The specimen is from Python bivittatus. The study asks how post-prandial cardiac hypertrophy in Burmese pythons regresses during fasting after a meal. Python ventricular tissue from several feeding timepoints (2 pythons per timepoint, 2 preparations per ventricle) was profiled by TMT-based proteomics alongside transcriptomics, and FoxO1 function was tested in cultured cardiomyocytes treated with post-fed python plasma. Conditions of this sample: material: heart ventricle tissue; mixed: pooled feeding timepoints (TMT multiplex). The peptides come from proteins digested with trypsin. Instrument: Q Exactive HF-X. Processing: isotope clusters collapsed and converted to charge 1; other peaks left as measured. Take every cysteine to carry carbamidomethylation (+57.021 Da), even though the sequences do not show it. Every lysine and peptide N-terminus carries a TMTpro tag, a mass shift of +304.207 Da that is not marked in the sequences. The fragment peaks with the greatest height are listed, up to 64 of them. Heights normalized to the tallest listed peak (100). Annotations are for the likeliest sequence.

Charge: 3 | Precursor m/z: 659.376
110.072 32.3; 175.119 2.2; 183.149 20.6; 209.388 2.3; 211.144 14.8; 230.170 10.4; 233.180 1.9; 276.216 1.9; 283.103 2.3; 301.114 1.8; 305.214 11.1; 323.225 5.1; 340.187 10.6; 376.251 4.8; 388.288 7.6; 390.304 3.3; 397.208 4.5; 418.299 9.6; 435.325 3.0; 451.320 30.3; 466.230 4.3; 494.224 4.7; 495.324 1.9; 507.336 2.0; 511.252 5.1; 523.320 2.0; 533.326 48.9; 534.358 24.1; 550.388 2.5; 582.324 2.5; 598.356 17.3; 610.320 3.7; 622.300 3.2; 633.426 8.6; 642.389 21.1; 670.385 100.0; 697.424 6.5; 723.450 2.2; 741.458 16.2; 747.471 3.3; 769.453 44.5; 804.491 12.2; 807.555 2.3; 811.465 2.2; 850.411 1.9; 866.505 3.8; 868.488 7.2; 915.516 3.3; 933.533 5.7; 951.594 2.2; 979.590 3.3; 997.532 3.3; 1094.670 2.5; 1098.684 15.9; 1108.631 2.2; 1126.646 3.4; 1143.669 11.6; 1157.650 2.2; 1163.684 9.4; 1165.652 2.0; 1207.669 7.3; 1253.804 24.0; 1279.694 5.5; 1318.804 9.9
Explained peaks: 451.320 = y1+, 598.356 = y2+, 697.424 = y3+, 811.465 = y4+, 868.488 = y5+, 997.532 = y6+, 1207.669 = y8+, 418.299 = b1+, 533.326 = b2+, 670.385 = b3+, 769.453 = b4+, 866.505 = b5+, 979.590 = b6+, 1108.631 = b7+, 1165.652 = b8+, 1279.694 = b9+, 534.358 = y2-CH4SO+, 633.426 = y3-CH4SO+, 747.471 = y4-CH4SO+, 804.491 = y5-CH4SO+, 933.533 = y6-CH4SO+, 1143.669 = y8-CH4SO+, 390.304 = a1+, 642.389 = a3+, 741.458 = a4+, 951.594 = a6+, 183.149 = PL-CO internal, 211.144 = PL internal, 283.103 = EGN-H2O internal, 301.114 = EGN internal, 340.187 = PLE internal, 397.208 = PLEG internal, 511.252 = PLEGN internal, 610.320 = PLEGNV internal, 110.072 = immonium H, 305.214 = tag ion
Potential peptides:
* IDHVPLEGNVM(+15.99)K - 0.99
PTMs: oxidation on M11
Chemical formula: C75[13C]14H148N18[15N]4O25S
Bond coverage: 11 of 11
Protein's organism: Python bivittatus
Observed mass: 1975.106 Da